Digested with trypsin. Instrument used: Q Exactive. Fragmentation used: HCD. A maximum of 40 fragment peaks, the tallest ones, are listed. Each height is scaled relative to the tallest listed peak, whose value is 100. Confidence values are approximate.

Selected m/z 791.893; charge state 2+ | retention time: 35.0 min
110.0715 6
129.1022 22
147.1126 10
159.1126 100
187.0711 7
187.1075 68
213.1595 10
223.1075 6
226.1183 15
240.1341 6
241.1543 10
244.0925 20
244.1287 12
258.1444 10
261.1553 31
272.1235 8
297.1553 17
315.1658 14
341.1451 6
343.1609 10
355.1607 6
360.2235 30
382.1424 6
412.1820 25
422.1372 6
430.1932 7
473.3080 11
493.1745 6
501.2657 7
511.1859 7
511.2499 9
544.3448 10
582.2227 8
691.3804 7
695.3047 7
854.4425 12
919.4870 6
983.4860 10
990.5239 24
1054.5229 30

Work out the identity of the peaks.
[(147.11, "y1 +K"), (261.16, "y2 +N"), (360.22, "y3 +V"), (473.31, "y4 +I"), (544.34, "y5 +A"), (691.38, "y6 +M[Oxidation]"), (854.44, "y7 +Y"), (983.49, "y8 +E"), (1054.52, "y9 +A"), (187.11, "b2 +SV"), (258.14, "b3 +A"), (430.19, "b5 +DG"), (129.10, "y1-H2O"), (244.13, "y2-NH3"), (919.49, "y8-CH4SO"), (990.52, "y9-CH4SO"), (240.13, "b3-H2O"), (355.16, "b4-H2O"), (412.18, "b5-H2O"), (511.25, "b6-H2O"), (159.11, "a2"), (187.07, "internal-AD"), (213.16, "internal-IV"), (244.09, "internal-ADG"), (272.12, "internal-DGV"), (343.16, "internal-VADG"), (382.14, "internal-YM[Oxidation]A"), (511.19, "internal-AEYM[Oxidation]")]

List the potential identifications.
SVADGVAEYM[Oxidation]AIVNK
How sure: 0.99
Next best: none in contention